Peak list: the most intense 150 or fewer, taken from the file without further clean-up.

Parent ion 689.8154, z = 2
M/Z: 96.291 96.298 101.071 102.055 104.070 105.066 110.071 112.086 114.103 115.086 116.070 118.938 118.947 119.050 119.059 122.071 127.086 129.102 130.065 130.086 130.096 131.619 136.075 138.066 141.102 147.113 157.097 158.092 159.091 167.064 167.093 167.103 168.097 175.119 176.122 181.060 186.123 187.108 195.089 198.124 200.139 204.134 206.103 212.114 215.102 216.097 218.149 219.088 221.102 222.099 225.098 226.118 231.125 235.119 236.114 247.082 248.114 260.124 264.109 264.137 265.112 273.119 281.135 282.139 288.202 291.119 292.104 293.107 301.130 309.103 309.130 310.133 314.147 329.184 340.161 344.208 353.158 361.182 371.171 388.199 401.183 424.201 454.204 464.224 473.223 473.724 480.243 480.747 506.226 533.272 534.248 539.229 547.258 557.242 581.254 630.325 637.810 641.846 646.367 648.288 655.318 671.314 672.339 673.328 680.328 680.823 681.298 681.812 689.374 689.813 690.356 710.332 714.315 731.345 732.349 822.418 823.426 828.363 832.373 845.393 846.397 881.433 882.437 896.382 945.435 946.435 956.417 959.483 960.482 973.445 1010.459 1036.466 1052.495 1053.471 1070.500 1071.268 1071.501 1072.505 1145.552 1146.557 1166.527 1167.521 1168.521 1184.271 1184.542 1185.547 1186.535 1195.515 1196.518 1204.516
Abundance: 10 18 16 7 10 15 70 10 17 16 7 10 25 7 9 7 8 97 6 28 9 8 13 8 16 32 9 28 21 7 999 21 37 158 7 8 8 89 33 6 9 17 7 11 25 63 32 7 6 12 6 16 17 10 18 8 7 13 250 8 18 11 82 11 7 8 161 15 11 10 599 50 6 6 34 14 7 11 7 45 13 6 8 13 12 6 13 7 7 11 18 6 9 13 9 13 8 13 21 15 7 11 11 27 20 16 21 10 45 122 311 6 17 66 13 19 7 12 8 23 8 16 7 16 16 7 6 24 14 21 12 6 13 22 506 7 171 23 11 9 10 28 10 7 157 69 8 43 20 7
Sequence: H(cam)NPQNPSWADR, probability 0.70; (cam)-HNPQNPSWADR, probability 0.20
Protein match: Transketolase 1 (tktA, P27302)
Organism: Escherichia coli
Precursor neutral mass: 1377.616 Da
Fragment assignments (first sequence):
| m/z | ion |
|---|---|
| 101.07 | imm Q |
| 110.07 | imm H |
| 112.09 | imm R-17 |
| 158.09 | y1-17 |
| 159.09 | imm W |
| 167.09 | a1 |
| 168.10 | a1 13C |
| 175.12 | y1 |
| 176.12 | y1 13C |
| 198.12 | PQ-28 internal |
| 226.12 | PQ internal |
| 273.12 | y2-17 |
| 281.14 | a2 |
| 282.14 | a2 13C |
| 291.12 | b2-18 |
| 292.10 | b2-17 |
| 293.11 | b2-17 13C |
| 309.13 | b2 |
| 310.13 | b2 13C |
| 340.16 | NPQ internal |
| 353.16 | PSW-18 internal |
| 361.18 | y3 |
| 371.17 | PSW internal |
| 454.20 | NPQN internal |
| 547.26 | y4 |
| 648.29 | b5 |
| 681.30 | prec-17(2+) |
| 689.81 | prec(2+) |
| 714.32 | y6-17 |
| 731.35 | y6 |
| 732.35 | y6 13C |
| 828.36 | y7-17 |
| 832.37 | b7 |
| 845.39 | y7 |
| 846.40 | y7 13C |
| 956.42 | y8-17 |
| 973.45 | y8 |
| 1052.50 | y9-18 |
| 1053.47 | y9-17 |
| 1070.50 | y9 |
| 1071.50 | y9 13C |
| 1072.51 | y9 13C2 |
| 1166.53 | y10-18 |
| 1167.52 | y10-17 |
| 1168.52 | y10-17 13C |
| 1184.54 | y10 |
| 1185.55 | y10 13C |
| 1204.52 | b10 |

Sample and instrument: The sample originates from Escherichia coli. Proteins were proteolysed with trypsin. MS2 spectra: HCD, acquired on Q Exactive.